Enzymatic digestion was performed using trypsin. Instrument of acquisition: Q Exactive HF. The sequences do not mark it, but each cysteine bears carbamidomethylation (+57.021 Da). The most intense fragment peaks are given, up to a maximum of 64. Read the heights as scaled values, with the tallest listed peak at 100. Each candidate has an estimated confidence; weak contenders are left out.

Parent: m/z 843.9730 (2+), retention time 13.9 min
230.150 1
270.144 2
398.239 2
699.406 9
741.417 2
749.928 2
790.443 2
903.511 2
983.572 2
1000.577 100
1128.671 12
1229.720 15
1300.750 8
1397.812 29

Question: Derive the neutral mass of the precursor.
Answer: Evaluating 2 × (m/z − 1.00728) gives 1685.931 Da.

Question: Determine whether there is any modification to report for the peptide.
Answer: Modifications to report: none.

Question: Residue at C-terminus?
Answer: Arginine, symbol R.

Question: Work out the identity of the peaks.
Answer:
y7 790.443
y8 903.511
y9 1000.577
y10 1128.671
y11 1229.720
y12 1300.750
y13 1397.812
y13²⁺ 699.406
y14²⁺ 749.928
y14-NH3²⁺ 741.417
internal TK 230.150
internal TPA 270.144
internal PATK 398.239

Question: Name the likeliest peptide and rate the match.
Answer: {"TSTPATKPIVQTSSLR": 0.99}

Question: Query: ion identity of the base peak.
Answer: m/z 1000.577 is identified as y9, representing the last 9 residues (PIVQTSSLR), charge 1+.